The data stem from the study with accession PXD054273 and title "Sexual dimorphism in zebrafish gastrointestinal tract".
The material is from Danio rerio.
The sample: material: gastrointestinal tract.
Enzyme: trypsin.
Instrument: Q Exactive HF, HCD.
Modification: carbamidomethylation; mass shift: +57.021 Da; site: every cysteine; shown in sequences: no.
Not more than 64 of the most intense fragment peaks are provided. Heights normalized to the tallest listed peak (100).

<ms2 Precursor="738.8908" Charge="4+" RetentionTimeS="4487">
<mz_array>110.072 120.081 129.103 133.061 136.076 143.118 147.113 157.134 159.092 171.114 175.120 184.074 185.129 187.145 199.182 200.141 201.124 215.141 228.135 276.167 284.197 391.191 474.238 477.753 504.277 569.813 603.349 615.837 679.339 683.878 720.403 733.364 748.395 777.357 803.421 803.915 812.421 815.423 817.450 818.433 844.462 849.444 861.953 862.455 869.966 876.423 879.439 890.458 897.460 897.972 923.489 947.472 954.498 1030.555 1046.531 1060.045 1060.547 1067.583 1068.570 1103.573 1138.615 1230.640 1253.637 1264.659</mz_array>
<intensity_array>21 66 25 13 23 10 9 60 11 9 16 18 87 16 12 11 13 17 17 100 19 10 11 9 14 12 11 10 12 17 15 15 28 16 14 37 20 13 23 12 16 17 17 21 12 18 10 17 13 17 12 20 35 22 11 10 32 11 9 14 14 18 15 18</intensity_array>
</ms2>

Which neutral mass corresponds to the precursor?
It comes to 2951.534 Da, via (m/z − 1.00728) × 4.

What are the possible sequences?
ALVPQHTSPEVAVQEIDALHDVVLDTR 99%

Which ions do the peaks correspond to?
imm. H 110.072 | int VA-CO 143.118 | a2 157.134 | int VA 171.114 | y1 175.120 | b2 185.129 | int VQ-CO 200.141 | int VQ 228.135 | y2 276.167 | b3 284.197 | y3 391.191 | y8^2 477.753 | y4 504.277 | y10^2 569.813 | y5 603.349 | b12^2 615.837 | y12^2 683.878 | y13^2 748.395 | y14-H2O^2 803.421 | y14-NH3^2 803.915 | y14^2 812.421 | y22^3 815.423 | y7 817.450 | y15^2 861.953 | y15^2 iso1 862.455 | y24^3 890.458 | y16^2 897.460 | y25^3 923.489 | y8 954.498 | y19^2 1060.045 | b10 1060.547 | y9 1067.583 | b20^2 1068.570 | y20^2 1103.573 | y10 1138.615 | b12 1230.640 | y11 1253.637

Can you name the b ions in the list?
b2, b3, b10, b12 and b20.

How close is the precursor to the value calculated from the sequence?
The calculated m/z equals 738.8911; accordingly, the error equals -0.4 ppm.

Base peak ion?
The signal at m/z 276.167 is annotated y2: the last 2 residues (TR), charge 1+.

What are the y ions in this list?
y1, y2, y3, y4, y5, y7, y8, y9, y10, y11, y12, y13, y14, y15, y16, y19, y20, y22, y24 and y25.